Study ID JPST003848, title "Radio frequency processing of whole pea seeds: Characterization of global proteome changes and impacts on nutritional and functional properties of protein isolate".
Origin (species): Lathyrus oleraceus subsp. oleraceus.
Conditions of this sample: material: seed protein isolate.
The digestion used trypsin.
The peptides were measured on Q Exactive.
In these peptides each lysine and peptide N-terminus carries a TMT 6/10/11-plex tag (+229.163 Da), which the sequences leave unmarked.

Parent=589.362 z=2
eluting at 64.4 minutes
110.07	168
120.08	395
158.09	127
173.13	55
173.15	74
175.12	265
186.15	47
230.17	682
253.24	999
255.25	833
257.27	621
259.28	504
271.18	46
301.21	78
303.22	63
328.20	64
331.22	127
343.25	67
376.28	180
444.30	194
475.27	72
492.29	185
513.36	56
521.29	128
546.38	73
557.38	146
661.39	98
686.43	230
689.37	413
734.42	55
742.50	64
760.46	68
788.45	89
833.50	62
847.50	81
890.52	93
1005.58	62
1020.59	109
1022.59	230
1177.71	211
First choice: TLLEFGLR
Assignment confidence: high, 99%
PTMs: only the fixed ones
Calculated monoisotopic mass: 1176.7069 Da
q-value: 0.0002
Fragment annotation:
120.08	immonium F
158.09	y(1)-NH3
175.12	y(1)
230.17	whole tag
271.18	y(2)-NH3
303.22	a(1)
328.20	y(3)-NH3
331.22	b(1)
444.30	b(2)
475.27	y(4)-NH3
492.29	y(4)
557.38	b(3)
686.43	b(4)
734.42	y(6)
833.50	b(5)
847.50	y(7)
890.52	b(6)
1177.71	precursor